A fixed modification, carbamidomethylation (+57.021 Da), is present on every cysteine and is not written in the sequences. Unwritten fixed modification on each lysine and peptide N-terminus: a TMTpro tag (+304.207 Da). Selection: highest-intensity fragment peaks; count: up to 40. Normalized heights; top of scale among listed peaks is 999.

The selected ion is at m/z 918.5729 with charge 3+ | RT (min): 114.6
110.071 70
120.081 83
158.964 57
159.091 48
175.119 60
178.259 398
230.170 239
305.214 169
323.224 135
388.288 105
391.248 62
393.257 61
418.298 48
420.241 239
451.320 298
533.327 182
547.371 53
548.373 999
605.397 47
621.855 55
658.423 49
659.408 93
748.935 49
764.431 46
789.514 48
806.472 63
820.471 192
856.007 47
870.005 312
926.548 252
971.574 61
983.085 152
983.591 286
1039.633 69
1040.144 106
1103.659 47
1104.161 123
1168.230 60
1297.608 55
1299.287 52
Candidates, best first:
1) DIPLLDRDNIGLVLLLQPK - good, 90%
Molecular formula: C114[13C]14H219N27[15N]4O34 | Error: +9.3 ppm | Explained intensity: 63% | Backbone bonds with an ion: 11 of 18 | Precursor neutral mass: 2752.697 Da | Residues whose order the peaks leave open: P3-D6, R7-D8, N9-L12
Interpreted peaks:
tag ion: 305.214
b1: 420.241
y1: 451.320
b2: 533.327
y2: 548.373
b8²⁺: 621.855
y3-H2O: 658.423
y3-NH3: 659.408
y4: 789.514
b12²⁺: 820.471
b13²⁺: 870.005
b14²⁺: 926.548
b6: 971.574
b15²⁺: 983.085
b15²⁺ isotope: 983.591
b16²⁺: 1039.633
b17²⁺: 1103.659

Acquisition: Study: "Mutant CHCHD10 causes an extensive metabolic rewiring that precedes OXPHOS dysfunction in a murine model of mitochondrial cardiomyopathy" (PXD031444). The sample was taken from Mus musculus. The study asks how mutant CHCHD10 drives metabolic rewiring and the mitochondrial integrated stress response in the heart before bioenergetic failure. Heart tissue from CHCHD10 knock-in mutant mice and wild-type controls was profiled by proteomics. Digestion of the proteins employed trypsin. Precursors were fragmented using HCD; instrument: Orbitrap Fusion Lumos.